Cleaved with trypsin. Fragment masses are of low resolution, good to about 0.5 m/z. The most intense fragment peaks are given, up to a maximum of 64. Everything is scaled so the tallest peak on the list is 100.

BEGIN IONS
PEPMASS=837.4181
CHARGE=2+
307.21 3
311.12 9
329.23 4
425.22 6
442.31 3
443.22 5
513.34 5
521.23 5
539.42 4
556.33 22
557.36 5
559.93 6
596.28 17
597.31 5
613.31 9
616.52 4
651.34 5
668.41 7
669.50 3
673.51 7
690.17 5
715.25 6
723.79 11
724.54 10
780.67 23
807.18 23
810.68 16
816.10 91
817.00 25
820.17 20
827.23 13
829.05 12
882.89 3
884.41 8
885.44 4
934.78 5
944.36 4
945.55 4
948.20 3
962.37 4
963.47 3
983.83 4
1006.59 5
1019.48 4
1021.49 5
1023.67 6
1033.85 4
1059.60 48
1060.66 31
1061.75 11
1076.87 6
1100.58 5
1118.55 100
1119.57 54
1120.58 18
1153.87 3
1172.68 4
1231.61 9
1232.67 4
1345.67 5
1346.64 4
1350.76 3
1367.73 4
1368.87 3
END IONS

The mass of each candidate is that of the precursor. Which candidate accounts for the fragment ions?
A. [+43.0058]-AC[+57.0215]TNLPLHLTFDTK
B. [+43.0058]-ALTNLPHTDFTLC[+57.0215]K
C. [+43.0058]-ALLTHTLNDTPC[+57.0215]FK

B, i.e. [+43.0058]-ALTNLPHTDFTLC[+57.0215]K. The counts of b and y ions that match are 2 for A, 20 for B and 5 for C.

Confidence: 85%
Interpreted peaks: 307.21 y(2), 521.23 y(4), 668.41 y(5), 884.41 y(7), 1021.49 y(8), 1118.55 y(9), 559.93 y(9)^2, 1231.61 y(10), 616.52 y(10)^2, 1345.67 y(11), 673.51 y(11)^2, 723.79 y(12)^2, 780.67 y(13)^2, 329.23 b(3), 443.22 b(4), 556.33 b(5), 1006.59 b(9), 1367.73 b(12), 651.34 y(5)-NH3, 1100.58 y(9)-H2O, 311.12 b(3)-H2O, 425.22 b(4)-H2O, 539.42 b(5)-NH3, 1350.76 b(12)-NH3, 557.36 b(5)+i, 669.50 y(5)+i, 885.44 y(7)+i, 1119.57 y(9)+i, 1232.67 y(10)+i, 1346.64 y(11)+i, 1368.87 b(12)+i